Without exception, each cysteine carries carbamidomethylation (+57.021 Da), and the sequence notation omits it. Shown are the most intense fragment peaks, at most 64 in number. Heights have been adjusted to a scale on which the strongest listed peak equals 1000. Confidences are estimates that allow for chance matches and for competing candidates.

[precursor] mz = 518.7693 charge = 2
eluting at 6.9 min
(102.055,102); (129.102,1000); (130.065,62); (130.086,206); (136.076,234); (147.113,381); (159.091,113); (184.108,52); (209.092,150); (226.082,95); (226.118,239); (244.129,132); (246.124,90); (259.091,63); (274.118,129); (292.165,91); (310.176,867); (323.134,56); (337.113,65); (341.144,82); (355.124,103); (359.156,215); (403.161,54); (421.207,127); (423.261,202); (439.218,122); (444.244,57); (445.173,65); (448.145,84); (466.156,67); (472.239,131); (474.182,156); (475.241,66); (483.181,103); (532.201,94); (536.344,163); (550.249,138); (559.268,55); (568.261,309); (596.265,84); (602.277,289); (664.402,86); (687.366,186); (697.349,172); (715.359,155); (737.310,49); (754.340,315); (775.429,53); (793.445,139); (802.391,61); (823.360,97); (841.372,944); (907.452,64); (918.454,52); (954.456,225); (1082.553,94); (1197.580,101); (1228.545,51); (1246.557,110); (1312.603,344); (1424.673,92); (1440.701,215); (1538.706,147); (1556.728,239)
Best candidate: ENEQLLYK
How sure: 0.99
PTMs: none | Molecular formula: C46H73N11O16 | Precursor error: +0.4 ppm | Matched intensity: 36% | Cleavages seen: 6 of 7 | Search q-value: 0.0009 | Neutral mass: 1035.524 Da | Order not fixed by the main ion series: E1-N2
Fragment annotation:
147.113  y1
310.176  y2
423.261  y3
536.344  y4
664.402  y5
793.445  y6
129.102  y1-H2O
130.086  y1-NH3
292.165  y2-H2O
775.429  y6-H2O
226.082  b2-H2O
355.124  b3-H2O
483.181  b4-H2O
596.265  b5-H2O
102.055  a1
136.076  Y immonium
Further peaks fit a co-eluting peptide: DKDDKISWEEYK, 3+, precursor 519.25. Ions: b2 244.129, b3 359.156, y3 439.218, b4 474.182, y4 568.261, b5 602.277, b6 715.359, y5 754.340, b7 802.391, y6 841.372, y7 954.456, y8 1082.553, y9 1197.580, b10 1246.557, y10 1312.603, y11 1440.701

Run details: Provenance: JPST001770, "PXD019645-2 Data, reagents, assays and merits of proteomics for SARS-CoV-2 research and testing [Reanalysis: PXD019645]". Enzymatic digestion was performed using trypsin. Acquisition instrument: Orbitrap Fusion Lumos.